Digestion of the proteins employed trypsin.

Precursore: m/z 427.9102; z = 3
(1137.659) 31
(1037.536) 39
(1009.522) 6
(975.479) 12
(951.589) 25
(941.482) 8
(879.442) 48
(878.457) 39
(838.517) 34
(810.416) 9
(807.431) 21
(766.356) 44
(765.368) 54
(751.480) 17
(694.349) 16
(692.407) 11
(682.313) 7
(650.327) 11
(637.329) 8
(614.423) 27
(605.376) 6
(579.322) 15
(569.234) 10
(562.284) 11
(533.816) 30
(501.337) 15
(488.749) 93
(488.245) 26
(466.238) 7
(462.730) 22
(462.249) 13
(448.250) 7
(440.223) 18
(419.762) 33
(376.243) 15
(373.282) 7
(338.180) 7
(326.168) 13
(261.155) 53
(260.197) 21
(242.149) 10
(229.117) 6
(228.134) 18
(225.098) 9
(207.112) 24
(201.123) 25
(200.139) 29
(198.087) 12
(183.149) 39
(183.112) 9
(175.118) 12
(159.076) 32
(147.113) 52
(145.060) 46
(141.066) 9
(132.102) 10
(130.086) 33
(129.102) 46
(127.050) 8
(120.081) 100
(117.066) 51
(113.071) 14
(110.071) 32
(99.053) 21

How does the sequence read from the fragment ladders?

The 3+ precursor at m/z 427.9102 corresponds to a neutral mass of 1280.709 Da.

The y series is read from the C-terminus and starts from water plus a proton (19.018):
y1 147.113: +128.095 = K
y2 260.197: +113.084 = L/I
y3 373.282: +113.085 = L/I
y4 501.337: +128.055 = Q
y5 614.423: +113.086 = L/I
y6 751.480: +137.057 = H
y7 838.517: +87.037 = S
y8 951.589: +113.072 = L/I
y(n) 1137.659: +186.070 = maybe W, or A + D, or E + G; order not shown
Subtract the last y ion from the whole peptide (MH+): 144.06 = maybe G + S; order not shown

Result: [144.06 Da][186.070 Da]LSHLQLLK, incomplete where a mass is shown. Mass does not tell L from I, so L stands for either.

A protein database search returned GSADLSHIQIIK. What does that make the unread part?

GS weighs 144.053, for the gap of 144.06.
AD weighs 186.064, for the gap of 186.070.
Its calculated mass is 1280.709 Da, and the precursor gives 1280.709.

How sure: 99%
Identified fragments: 110.071 -> Imm-H, 117.066 -> a2+, 127.050 -> b2-H2O+, 129.102 -> y1-H2O+, 130.086 -> y1-NH3+, 145.060 -> b2+, 147.113 -> y1+, 198.087 -> b3-H2O+, 260.197 -> y2+, 338.180 -> int. LSH, 373.282 -> y3+, 376.243 -> y6++, 419.762 -> y7++, 466.238 -> int. SHIQ, 501.337 -> y4+, 533.816 -> y9++, 614.423 -> y5+, 751.480 -> y6+, 838.517 -> y7+, 951.589 -> y8+, 1137.659 -> y10+